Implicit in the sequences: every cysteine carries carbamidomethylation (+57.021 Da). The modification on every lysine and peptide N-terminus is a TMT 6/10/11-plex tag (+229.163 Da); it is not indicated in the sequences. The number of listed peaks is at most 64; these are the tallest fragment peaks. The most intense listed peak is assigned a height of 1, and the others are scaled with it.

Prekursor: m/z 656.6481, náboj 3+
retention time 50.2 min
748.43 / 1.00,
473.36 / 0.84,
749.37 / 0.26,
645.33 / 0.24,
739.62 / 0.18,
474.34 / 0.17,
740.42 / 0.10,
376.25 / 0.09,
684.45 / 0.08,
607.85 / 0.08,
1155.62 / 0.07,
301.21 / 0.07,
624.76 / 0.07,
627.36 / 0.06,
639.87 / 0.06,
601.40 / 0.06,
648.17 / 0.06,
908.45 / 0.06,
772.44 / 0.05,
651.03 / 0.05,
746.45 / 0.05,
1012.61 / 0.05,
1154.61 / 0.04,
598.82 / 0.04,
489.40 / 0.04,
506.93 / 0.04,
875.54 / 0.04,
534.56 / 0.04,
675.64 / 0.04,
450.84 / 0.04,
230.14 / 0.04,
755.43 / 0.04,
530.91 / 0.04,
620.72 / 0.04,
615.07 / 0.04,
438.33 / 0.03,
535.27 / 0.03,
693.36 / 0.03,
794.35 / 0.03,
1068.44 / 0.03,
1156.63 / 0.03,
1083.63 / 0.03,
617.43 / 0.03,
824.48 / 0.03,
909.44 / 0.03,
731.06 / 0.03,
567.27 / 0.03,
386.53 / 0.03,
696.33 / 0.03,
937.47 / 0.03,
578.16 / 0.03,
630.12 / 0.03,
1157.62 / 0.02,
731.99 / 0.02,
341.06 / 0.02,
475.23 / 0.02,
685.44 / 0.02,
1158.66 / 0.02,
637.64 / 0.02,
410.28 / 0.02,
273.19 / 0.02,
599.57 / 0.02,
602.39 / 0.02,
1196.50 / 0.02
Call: TDSCTNCQGNQPK (99%)
Molecular formula: C72[13C]8H132N22[15N]2O29S2
Precursor mass error: -0.9 ppm
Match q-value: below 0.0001
Protein match: Nuclear receptor coactivator 4 (NCOA4, Q13772)
Organism: Homo sapiens
Precursor neutral mass: 1966.922 Da
Stretches of unproven order: T1-C4
Annotation:
m/z 376.25: y1
m/z 473.36: y2
m/z 601.40: y3
m/z 301.21: y3²⁺
m/z 772.44: y5
m/z 450.84: y6²⁺
m/z 530.91: y7²⁺
m/z 693.36: b4
m/z 794.35: b5
m/z 908.45: b6
m/z 1068.44: b7
m/z 1196.50: b8
m/z 598.82: b8²⁺
m/z 627.36: b9²⁺
m/z 684.45: b10²⁺
m/z 748.43: b11²⁺
m/z 755.43: y5-NH3
m/z 739.62: b11-H2O²⁺
m/z 474.34: y2 isotope
m/z 602.39: y3 isotope
m/z 909.44: b6 isotope

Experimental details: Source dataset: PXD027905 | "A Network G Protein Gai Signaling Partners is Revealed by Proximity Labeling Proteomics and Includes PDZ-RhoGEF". The sample analysed here came from Homo sapiens. The study used BioID2 proximity labeling in intact cells to find proteins that selectively interact with the GTP-bound (active) form of Gαi1. Biotinylated proteins from cells expressing BioID2-tagged Gαi1 constructs, including a constitutively active mutant, were compared by TMT 10-plex quantitative proteomics. All conditions are multiplexed in one pooled, fractionated sample. The enzyme used for digestion was trypsin. Instrument: Orbitrap Fusion (fragmentation by CID). Fragment masses are of low resolution, good to about 0.5 m/z.